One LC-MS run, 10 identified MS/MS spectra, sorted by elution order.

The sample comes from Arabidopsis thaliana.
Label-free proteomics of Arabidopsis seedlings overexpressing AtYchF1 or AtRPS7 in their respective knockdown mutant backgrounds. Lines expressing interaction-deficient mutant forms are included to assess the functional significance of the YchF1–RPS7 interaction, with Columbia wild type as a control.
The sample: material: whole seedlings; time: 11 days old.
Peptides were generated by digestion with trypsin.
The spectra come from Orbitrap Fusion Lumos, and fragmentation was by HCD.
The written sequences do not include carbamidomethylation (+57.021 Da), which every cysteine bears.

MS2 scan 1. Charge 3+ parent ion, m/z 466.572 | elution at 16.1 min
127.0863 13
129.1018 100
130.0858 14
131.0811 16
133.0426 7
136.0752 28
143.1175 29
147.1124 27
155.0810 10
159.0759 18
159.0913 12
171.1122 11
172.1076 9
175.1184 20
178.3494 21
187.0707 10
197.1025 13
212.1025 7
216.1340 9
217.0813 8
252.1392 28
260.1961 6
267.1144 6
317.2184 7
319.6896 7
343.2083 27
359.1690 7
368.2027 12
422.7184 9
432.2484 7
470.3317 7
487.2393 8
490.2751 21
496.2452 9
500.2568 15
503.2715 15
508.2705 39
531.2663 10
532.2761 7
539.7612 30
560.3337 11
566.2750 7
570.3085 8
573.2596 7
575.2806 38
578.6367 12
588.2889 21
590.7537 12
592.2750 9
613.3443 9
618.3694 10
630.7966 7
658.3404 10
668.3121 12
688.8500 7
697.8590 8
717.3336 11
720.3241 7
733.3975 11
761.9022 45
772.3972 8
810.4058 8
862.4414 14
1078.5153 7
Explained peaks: 133.0426 imm C(cam) | 136.0752 imm Y | 175.1184 y1+ | 532.2761 b9++ | 573.2596 y4+ | 720.3241 y5+
Proposed peptide: KLTTYAFHTCR
Confidence: 0.90
Other contenders: -
Probable second peptide in the scan: GRPGYGEASEEDKFPAR/4 at m/z 467.23, with 343.2083 y3+ | 368.2027 b4+ | 490.2751 y4+ | 531.2663 b5+ | 588.2889 b6+ | 618.3694 y5+ | 717.3336 b7+ | 733.3975 y6+ | 862.4414 y7+ | 1078.5153 y9+

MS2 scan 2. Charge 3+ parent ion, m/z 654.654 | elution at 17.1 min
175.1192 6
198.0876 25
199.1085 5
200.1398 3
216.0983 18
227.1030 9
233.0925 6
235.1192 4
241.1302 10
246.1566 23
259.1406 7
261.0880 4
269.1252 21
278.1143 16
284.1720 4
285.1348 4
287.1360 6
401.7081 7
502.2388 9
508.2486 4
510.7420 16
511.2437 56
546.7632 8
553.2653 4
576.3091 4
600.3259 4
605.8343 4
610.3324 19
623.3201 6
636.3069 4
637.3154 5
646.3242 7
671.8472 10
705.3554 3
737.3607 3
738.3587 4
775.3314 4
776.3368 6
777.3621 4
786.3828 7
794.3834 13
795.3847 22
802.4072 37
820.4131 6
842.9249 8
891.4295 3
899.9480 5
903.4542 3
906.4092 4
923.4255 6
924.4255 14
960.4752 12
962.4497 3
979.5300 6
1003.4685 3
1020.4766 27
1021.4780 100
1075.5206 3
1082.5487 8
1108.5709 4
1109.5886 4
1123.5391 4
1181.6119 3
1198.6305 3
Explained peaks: 261.0880 b2-NH3+ | 278.1143 b2+ | 284.1720 y2+ | 610.3324 y5+ | 623.3201 y11++ | 671.8472 y12++ | 786.3828 y14++ | 842.9249 y15++ | 891.4295 y16-NH3++ | 899.9480 y16++ | 979.5300 y9+ | 1108.5709 y10+
Proposed peptide: YNIDNPHEGQALPQTHK
Confidence: 0.90
Other contenders: -
Probable second peptide in the scan: AGSAPEGTQFDAR/2 at m/z 653.81, with 175.1192 y1+ | 216.0983 b3+ | 246.1566 y2+ | 287.1360 b4+ | 508.2486 y4+ | 636.3069 y5+ | 737.3607 y6+ | 794.3834 y7+ | 923.4255 y8+ | 1020.4766 y9+

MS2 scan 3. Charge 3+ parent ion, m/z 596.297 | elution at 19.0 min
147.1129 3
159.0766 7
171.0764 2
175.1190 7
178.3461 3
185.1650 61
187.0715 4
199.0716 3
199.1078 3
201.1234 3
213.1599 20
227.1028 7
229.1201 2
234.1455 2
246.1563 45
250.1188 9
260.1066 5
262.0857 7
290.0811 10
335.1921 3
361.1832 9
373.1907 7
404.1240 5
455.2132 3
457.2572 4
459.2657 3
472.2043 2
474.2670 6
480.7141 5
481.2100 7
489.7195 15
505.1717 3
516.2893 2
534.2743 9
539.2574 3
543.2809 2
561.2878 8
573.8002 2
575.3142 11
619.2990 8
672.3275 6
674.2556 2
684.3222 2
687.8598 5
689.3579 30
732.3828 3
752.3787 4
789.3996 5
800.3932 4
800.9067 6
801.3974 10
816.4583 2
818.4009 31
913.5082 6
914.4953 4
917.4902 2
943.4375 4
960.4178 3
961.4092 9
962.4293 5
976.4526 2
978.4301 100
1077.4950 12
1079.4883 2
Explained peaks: 147.1129 y1+ | 159.0766 a2+ | 187.0715 b2+ | 234.1455 y2+ | 335.1921 y3+ | 534.2743 y14+++ | 543.2809 y5-H2O+ | 561.2878 y5+ | 573.8002 y10++ | 687.8598 y12++ | 752.3787 y13++ | 789.3996 y7+ | 800.9067 y14++ | 917.4902 y8+
Proposed peptide: GEPEIDTQKVEPETSK
Confidence: 0.90
Other contenders: -
Probable second peptide in the scan: IVCENTLDAR/2 at m/z 595.80, with 175.1190 y1+ | 213.1599 b2+ | 246.1563 y2+ | 361.1832 y3+ | 373.1907 b3+ | 474.2670 y4+ | 575.3142 y5+ | 689.3579 y6+ | 818.4009 y7+ | 978.4301 y8+ | 1077.4950 y9+

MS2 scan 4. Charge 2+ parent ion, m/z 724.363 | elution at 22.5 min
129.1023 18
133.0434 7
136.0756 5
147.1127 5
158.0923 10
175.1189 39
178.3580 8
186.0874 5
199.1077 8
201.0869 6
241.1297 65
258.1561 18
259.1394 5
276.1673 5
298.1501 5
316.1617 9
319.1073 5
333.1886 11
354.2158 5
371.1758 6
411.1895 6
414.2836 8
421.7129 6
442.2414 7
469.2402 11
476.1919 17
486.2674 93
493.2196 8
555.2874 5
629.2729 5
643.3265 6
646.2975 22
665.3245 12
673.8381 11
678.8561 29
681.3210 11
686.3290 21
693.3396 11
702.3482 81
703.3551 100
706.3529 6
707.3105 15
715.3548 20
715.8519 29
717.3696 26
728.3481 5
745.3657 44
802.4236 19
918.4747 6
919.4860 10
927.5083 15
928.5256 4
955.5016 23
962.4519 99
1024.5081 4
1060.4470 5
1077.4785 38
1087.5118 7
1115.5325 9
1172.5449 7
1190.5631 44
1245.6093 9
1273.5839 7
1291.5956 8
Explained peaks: 133.0434 imm C(cam) | 158.0923 y1-NH3+ | 175.1189 y1+ | 241.1297 b2-NH3+ | 258.1561 b2+ | 259.1394 y2-NH3+ | 276.1673 y2+ | 316.1617 y3-NH3+ | 319.1073 internal-CGT | 333.1886 y3+ | 354.2158 b3-NH3+ | 371.1758 internal-PLC | 421.7129 b7++ | 469.2402 b4-NH3+ | 476.1919 y4-NH3+ | 486.2674 b4+ | 493.2196 y4+ | 629.2729 b5-NH3+ | 646.2975 b5+ | 665.3245 y11-NH3++ | 673.8381 y11++ | 686.3290 y6-NH3+ | 703.3551 y6+ | 715.3548 precursor-H2O++ | 715.8519 precursor-NH3++ | 717.3696 a6+ | 745.3657 b6+ | 802.4236 y7+ | 927.5083 a8+ | 955.5016 b8+ | 962.4519 y8+ | 1060.4470 y9-NH3+ | 1077.4785 y9+ | 1115.5325 b9+ | 1172.5449 b10+ | 1190.5631 y10+
Proposed peptide: TRIDCVPLCGTR
Confidence: 0.99
Other contenders: -

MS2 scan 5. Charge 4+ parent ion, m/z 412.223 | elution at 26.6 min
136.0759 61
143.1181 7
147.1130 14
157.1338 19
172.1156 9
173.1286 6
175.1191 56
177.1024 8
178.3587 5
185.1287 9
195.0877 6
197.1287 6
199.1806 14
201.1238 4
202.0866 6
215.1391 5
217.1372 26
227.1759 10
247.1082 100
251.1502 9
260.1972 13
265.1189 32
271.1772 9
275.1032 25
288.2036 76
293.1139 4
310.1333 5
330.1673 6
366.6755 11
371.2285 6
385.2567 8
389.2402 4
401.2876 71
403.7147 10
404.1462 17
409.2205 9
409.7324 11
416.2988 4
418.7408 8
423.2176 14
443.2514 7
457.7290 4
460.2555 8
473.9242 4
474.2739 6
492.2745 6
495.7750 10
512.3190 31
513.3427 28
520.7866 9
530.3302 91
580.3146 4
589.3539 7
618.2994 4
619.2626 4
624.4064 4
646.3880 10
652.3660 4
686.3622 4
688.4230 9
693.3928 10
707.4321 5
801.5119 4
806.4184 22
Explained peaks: 136.0759 imm Y | 147.1130 y1+ | 199.1806 a2+ | 227.1759 b2+ | 409.7324 y7-H2O++ | 416.2988 y3+ | 418.7408 y7++ | 443.2514 b4+ | 492.2745 y8++ | 520.7866 y9++ | 707.4321 y6+
Proposed peptide: ILTDYGFEGHPLRK
Confidence: 0.99
Other contenders: -
Probable second peptide in the scan: LLHEASGHIVTVELK/4 at m/z 412.24, with 260.1972 y2+ | 389.2402 y3+ | 589.3539 y5+ | 688.4230 y6+ | 801.5119 y7+

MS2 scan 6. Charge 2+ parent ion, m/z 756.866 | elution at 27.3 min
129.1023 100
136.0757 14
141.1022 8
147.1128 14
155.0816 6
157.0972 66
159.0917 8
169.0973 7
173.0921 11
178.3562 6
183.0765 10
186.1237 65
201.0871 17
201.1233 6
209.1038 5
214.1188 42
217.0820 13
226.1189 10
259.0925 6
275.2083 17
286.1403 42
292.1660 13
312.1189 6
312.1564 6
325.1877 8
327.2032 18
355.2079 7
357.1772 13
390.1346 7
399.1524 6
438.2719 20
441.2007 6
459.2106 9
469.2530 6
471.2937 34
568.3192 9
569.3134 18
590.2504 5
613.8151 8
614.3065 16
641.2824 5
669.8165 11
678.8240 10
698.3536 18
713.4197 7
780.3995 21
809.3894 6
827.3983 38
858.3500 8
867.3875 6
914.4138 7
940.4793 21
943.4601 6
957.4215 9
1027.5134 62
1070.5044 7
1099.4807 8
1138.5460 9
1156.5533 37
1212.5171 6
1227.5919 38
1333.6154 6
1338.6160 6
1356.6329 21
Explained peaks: 129.1023 a2+ | 136.0757 imm Y | 147.1128 y1+ | 157.0972 b2+ | 173.0921 internal-EA-CO | 183.0765 internal-EA-H2O | 201.0871 internal-EA | 201.1233 internal-SI | 217.0820 internal-ES | 259.0925 internal-EE | 275.2083 y2+ | 286.1403 b3+ | 292.1660 internal-YK | 357.1772 b4+ | 390.1346 internal-EEM | 438.2719 y3+ | 459.2106 internal-ESIE | 569.3134 y4+ | 614.3065 y10++ | 669.8165 y11-H2O++ | 678.8240 y11++ | 698.3536 y5+ | 809.3894 y6-H2O+ | 827.3983 y6+ | 940.4793 y7+ | 1027.5134 y8+ | 1138.5460 y9-H2O+ | 1156.5533 y9+ | 1227.5919 y10+ | 1338.6160 y11-H2O+ | 1356.6329 y11+
Proposed peptide: GVEAESIEEMYKK
Confidence: 0.99
Other contenders: -
Probable second peptide in the scan: NVIIWGNHSSSQYPDVNHAK/3 at m/z 756.04, with 214.1188 b2+ | 327.2032 b3+ | 355.2079 y3+ | 469.2530 y4+ | 568.3192 y5+ | 780.3995 y7+ | 943.4601 y8+

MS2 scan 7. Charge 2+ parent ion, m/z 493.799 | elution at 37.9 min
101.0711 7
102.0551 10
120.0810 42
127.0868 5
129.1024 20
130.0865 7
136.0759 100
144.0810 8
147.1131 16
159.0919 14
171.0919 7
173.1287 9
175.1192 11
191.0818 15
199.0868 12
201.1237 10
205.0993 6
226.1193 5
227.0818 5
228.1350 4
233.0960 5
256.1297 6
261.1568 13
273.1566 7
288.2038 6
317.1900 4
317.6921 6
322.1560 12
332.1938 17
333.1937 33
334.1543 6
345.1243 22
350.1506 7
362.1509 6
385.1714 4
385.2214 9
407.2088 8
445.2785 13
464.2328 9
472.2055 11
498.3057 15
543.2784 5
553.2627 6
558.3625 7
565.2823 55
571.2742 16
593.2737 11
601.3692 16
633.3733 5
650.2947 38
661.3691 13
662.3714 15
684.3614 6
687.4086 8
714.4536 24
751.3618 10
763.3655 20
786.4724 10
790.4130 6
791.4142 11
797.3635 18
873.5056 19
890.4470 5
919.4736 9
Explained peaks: 129.1024 y1-H2O+ | 130.0865 y1-NH3+ | 147.1131 y1+ | 173.1287 a2+ | 201.1237 b2+ | 687.4086 y6+ | 786.4724 y7+ | 873.5056 y8+
Proposed peptide: ISVNDLVVK
Confidence: 0.90
Other contenders: -
Probable second peptide in the scan: IRDLYEQLIANK/3 at m/z 492.61, with 261.1568 y2+ | 332.1938 y3+ | 385.2214 b3+ | 445.2785 y4+ | 498.3057 b4+ | 558.3625 y5+ | 661.3691 b5+ | 790.4130 b6+

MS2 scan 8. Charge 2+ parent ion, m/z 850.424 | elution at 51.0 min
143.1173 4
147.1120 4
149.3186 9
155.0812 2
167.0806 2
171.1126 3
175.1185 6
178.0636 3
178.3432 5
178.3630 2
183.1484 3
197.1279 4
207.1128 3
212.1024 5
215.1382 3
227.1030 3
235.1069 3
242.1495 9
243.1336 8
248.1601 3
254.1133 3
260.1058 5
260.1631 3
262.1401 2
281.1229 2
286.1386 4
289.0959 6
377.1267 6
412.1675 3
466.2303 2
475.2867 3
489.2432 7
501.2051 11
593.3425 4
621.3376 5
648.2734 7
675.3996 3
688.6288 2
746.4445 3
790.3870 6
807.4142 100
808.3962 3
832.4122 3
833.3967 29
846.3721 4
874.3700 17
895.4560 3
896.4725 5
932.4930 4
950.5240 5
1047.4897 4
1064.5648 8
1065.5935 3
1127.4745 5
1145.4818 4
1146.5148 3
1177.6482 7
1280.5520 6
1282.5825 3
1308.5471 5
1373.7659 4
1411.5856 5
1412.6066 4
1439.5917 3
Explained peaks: 147.1120 y1+ | 207.1128 a2+ | 235.1069 b2+ | 248.1601 y2+ | 377.1267 b3-H2O+ | 475.2867 y4+ | 675.3996 y6+ | 746.4445 y7+ | 950.5240 y9+ | 1064.5648 y10+ | 1177.6482 y11+
Proposed peptide: FSCQINGFASLNLTK
Confidence: 0.90
Other contenders: -

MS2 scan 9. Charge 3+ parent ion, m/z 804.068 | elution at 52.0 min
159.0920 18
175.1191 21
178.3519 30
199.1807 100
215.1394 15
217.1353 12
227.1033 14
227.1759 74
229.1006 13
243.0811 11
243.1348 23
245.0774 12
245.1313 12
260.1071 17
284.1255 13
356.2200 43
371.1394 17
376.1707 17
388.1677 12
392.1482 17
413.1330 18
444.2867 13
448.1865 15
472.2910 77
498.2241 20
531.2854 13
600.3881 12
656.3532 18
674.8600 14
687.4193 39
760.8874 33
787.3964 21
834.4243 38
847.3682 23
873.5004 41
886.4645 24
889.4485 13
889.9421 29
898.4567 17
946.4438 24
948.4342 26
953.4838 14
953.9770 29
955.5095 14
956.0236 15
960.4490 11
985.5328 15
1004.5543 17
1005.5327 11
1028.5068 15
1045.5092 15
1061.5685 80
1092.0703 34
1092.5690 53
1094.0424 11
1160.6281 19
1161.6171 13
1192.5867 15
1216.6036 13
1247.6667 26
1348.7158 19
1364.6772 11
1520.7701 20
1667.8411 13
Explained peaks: 159.0920 imm W | 175.1191 y1+ | 199.1807 a2+ | 215.1394 internal-LE-CO | 227.1759 b2+ | 243.1348 internal-LE | 260.1071 internal-MQ | 356.2200 b3+ | 388.1677 internal-MQQ | 448.1865 internal-QFGD | 472.2910 y4+ | 531.2854 y9++ | 600.3881 y5+ | 674.8600 y12++ | 687.4193 y6+ | 760.8874 y14++ | 834.4243 y15++ | 873.5004 y7+ | 889.4485 y16-H2O++ | 889.9421 y16-NH3++ | 898.4567 y16++ | 953.4838 y17-H2O++ | 953.9770 y17-NH3++ | 1004.5543 y8+ | 1061.5685 y9+ | 1160.6281 y10+ | 1247.6667 y11+ | 1348.7158 y12+ | 1520.7701 y14+ | 1667.8411 y15+
Proposed peptide: LLEMQQFGDTSVGMWSKPTVR
Confidence: 0.99
Other contenders: -

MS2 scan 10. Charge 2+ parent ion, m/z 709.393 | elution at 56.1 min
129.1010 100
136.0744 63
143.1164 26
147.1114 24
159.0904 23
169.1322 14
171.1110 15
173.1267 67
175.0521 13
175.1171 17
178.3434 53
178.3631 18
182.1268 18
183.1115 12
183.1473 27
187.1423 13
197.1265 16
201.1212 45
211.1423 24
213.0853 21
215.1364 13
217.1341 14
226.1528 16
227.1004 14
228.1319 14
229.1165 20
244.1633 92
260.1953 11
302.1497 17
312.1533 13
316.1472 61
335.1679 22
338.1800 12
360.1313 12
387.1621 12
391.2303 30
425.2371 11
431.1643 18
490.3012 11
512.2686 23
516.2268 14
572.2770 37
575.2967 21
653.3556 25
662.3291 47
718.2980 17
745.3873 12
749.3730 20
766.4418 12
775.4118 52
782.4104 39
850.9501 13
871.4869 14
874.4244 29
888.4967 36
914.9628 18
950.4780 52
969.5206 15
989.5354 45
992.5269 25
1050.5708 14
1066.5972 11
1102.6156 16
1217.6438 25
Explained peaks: 129.1010 y1-H2O+ | 147.1114 y1+ | 173.1267 a2+ | 183.1115 b2-H2O+ | 201.1212 b2+ | 260.1953 y2+ | 316.1472 b3+ | 512.2686 b5-H2O+ | 575.2967 y5+ | 662.3291 y6+ | 775.4118 y7+ | 888.4967 y8+ | 989.5354 y9+ | 1102.6156 y10+ | 1217.6438 y11+
Proposed peptide: SLDLTIISAEDLK
Confidence: 0.99
Other contenders: -
Probable second peptide in the scan: GKWEAPLIDNPDFKDDPELYVFPK/4 at m/z 709.11, with 244.1633 y2+ | 391.2303 y3+ | 490.3012 y4+ | 572.2770 b5+ | 653.3556 y5+ | 766.4418 y6+ | 782.4104 b7+